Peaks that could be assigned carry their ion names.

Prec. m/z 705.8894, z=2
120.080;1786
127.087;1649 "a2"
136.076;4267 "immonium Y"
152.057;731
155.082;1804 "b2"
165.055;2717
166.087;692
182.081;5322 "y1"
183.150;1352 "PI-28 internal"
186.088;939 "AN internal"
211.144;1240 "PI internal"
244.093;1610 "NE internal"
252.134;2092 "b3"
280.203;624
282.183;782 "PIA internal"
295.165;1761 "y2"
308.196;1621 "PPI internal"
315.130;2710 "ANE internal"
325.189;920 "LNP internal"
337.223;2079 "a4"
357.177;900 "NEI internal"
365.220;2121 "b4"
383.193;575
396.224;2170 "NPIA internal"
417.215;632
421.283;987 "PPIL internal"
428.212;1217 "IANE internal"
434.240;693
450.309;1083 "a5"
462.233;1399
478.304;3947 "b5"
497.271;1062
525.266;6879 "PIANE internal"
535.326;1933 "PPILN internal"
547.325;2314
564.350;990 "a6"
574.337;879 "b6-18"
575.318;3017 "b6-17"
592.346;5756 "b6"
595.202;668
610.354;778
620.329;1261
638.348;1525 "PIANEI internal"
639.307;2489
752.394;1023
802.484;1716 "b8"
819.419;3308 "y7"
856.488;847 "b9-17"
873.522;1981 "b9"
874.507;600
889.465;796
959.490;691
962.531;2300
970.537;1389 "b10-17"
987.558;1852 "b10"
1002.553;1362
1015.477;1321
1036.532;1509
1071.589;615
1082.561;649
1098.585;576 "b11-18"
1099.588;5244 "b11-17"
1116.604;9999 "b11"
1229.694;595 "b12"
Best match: GPPILNPIANEIY
Posterior probability: 99%
Mods: none
Formula: C66H103N15O19
Calculated mass: 1409.7555 Da
Error: +6.2 ppm
Matched intensity: 76%
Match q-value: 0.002
Source protein: Cation-independent mannose-6-phosphate receptor (IGF2R, P11717)
Location: 1729-1741
Precursor neutral mass: 1409.764 Da
Order not shown by the fragments: G1-P2, P7-I8

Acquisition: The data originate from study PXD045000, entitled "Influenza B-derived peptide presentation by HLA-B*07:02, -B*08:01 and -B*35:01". In terms of species, the sample is from Homo sapiens. Conditions of this sample: strain: C1R.B*35:01; material: B-lymphoblastoid cells; genotype: transfected with HLA-B*35:01; treatment: uninfected; extract: HLA class I peptides immunopurified with W6/32 antibody; fraction: pool 2. No protease step here; the peptides were measured undigested. These spectra were measured on Q Exactive.